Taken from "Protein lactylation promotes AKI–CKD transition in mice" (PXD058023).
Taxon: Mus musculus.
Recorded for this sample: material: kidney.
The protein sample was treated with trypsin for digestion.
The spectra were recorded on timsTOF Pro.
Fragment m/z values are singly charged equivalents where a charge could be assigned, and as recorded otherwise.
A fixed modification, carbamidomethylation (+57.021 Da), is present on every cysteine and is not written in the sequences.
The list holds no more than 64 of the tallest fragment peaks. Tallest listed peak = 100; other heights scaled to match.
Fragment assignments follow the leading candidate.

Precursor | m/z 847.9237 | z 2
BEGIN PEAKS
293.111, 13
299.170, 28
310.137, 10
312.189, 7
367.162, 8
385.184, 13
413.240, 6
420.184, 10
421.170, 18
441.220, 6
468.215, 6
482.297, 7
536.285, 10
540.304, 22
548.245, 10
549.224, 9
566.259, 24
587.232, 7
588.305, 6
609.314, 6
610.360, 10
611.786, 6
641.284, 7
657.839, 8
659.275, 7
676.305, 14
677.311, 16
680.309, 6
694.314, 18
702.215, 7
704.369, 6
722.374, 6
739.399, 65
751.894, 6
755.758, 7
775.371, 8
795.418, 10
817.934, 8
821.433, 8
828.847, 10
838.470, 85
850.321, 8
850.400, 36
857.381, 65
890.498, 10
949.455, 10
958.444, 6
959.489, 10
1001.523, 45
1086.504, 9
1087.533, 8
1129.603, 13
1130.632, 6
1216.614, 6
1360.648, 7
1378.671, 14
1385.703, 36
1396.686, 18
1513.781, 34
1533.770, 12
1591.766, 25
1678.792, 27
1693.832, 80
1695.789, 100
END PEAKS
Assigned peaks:
y2-NH3+: 293.11
b3+: 299.17
y2+: 310.14
int. QQQ: 385.18
y3-NH3+: 421.17
int. PK(+86.04)EV: 540.30
y4-H2O+: 548.25
y4-NH3+: 549.22
y4+: 566.26
b5+: 610.36
y5+: 694.31
b6-NH3+: 722.37
b6+: 739.40
b7-NH3+: 821.43
b7+: 838.47
y6+: 857.38
b8+: 1001.52
b9+: 1129.60
y10-H2O+: 1378.67
b11+: 1385.70
y10+: 1396.69
b12+: 1513.78
Matches: {"VAQPK(+86.04)EVYQQQQY": "90%"}
Monoisotopic mass: 1693.8311 Da
Precursor mass error: +1.0 ppm
Bonds covered: 8 of 12
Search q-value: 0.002
Source protein: Heterogeneous nuclear ribonucleoprotein A/B (Hnrnpab, Q99020)
Residues: 233-245
Measured neutral mass: 1693.833 Da
Cleavage: one end was not made by the enzyme
Order not fixed by the main ion series: V1-Q3, P4-K5